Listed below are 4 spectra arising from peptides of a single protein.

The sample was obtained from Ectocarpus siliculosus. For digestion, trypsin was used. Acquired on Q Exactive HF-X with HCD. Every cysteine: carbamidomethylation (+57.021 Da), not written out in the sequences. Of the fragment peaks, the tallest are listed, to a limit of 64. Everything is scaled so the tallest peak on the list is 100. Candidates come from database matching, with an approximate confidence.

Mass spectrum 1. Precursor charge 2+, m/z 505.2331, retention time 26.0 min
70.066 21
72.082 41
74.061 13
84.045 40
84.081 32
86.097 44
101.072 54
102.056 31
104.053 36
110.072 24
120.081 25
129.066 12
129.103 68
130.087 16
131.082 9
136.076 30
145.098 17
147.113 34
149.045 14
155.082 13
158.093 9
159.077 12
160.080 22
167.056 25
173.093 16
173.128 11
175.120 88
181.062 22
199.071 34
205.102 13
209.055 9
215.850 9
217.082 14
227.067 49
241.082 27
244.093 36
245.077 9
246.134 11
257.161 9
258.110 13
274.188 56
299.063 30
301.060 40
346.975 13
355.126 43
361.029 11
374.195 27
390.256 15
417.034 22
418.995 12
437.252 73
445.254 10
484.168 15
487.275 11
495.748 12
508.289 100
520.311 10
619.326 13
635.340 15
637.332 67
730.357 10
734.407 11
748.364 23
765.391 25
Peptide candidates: {"EDQEAYVR": "secure, 99%"}
Peak identities: 175.120 [y1]; 274.188 [y2]; 437.252 [y3]; 508.289 [y4]; 637.332 [y5]; 765.391 [y6]; 245.077 [b2]; 158.093 [y1-NH3]; 257.161 [y2-NH3]; 246.134 [y4-NH3 2+]; 619.326 [y5-H2O]; 748.364 [y6-NH3]; 374.195 [y6-H2O 2+]; 227.067 [b2-H2O]; 355.126 [b3-H2O]; 484.168 [b4-H2O]; 102.056 [a1]; 217.082 [a2]; 244.093 [int. DQ]; 258.110 [int. QE]; 72.082 [V immonium]; 84.045 [E-H2O immonium]; 101.072 [Q immonium]; 136.076 [Y immonium]

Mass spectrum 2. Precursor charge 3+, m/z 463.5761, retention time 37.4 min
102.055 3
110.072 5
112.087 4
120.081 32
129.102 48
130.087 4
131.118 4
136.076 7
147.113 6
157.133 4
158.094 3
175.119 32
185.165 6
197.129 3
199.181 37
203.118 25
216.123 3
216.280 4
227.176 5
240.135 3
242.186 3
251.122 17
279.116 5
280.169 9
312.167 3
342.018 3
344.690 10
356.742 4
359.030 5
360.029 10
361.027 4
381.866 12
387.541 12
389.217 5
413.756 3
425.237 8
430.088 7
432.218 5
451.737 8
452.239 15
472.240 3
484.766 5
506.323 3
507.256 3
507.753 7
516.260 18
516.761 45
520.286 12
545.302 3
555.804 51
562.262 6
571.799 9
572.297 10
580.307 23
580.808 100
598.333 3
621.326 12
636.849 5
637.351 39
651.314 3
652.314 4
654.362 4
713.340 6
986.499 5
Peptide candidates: {"FMAAASRPEVPGR": "secure, 99%"}
Peak identities: 175.119 [y1]; 654.362 [y6]; 484.766 [y9 2+]; 520.286 [y10 2+]; 555.804 [y11 2+]; 621.326 [y12 2+]; 279.116 [b2]; 158.094 [y1-NH3]; 312.167 [y3-NH3]; 251.122 [a2]; 102.055 [E immonium]; 112.087 [R-NH3 immonium]; 120.081 [F immonium]

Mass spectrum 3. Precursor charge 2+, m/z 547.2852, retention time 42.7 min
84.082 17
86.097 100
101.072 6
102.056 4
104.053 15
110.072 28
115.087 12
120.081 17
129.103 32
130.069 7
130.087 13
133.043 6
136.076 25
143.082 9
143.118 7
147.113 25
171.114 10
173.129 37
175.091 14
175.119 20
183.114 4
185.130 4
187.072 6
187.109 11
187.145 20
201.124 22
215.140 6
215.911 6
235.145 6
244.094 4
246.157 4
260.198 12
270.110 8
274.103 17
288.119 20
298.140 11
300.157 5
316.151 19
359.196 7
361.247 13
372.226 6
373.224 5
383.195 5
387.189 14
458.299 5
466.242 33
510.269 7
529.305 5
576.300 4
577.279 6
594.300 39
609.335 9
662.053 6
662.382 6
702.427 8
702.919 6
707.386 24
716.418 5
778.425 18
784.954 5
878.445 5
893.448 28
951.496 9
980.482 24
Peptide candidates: {"LSDALQGYAR": "secure, 99%"}
Peak identities: 175.119 [y1]; 246.157 [y2]; 466.242 [y4]; 594.300 [y5]; 707.386 [y6]; 778.425 [y7]; 893.448 [y8]; 980.482 [y9]; 201.124 [b2]; 316.151 [b3]; 387.189 [b4]; 577.279 [y5-NH3]; 183.114 [b2-H2O]; 298.140 [b3-H2O]; 173.129 [a2]; 359.196 [a4]; 185.130 [int. AL]; 187.072 [int. DA]; 274.103 [int. SDA]; 300.157 [int. DAL]; 86.097 [L/I immonium]; 101.072 [Q immonium]; 136.076 [Y immonium]

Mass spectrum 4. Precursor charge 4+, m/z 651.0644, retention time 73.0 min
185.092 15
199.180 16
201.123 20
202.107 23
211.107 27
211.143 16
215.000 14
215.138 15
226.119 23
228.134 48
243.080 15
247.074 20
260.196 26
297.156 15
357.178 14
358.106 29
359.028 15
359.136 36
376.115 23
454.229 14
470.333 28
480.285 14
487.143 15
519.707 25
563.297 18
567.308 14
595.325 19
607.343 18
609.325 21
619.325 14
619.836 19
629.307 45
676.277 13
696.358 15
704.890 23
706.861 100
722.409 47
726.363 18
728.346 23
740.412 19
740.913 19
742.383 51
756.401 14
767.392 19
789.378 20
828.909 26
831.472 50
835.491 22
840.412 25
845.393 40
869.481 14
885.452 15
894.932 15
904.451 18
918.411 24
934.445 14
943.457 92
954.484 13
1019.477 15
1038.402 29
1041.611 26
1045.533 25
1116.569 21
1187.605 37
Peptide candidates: {"VQEMDLPVSFHDAIDHAELGSYK": "secure, 99%"}
Peak identities: 454.229 [y4]; 567.308 [y5]; 696.358 [y6]; 767.392 [y7]; 904.451 [y8]; 1019.477 [y9]; 728.346 [y13 2+]; 845.393 [y15 2+]; 894.932 [y16 2+]; 943.457 [y17 2+]; 629.307 [y17 3+]; 228.134 [b2]; 357.178 [b3]; 934.445 [y17-H2O 2+]; 211.107 [b2-NH3]; 358.106 [int. EMD-H2O]; 376.115 [int. EMD]

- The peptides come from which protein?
  digalactosyldiacylglycerol synthase (DGD, D8LMN5).

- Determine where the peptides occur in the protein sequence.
  EDQEAYVR (102-109), LSDALQGYAR (226-235), VQEMDLPVSFHDAIDHAELGSYK (389-411), FMAAASRPEVPGR (495-507).

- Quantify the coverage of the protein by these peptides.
  54 of 579 residues, which is 9%.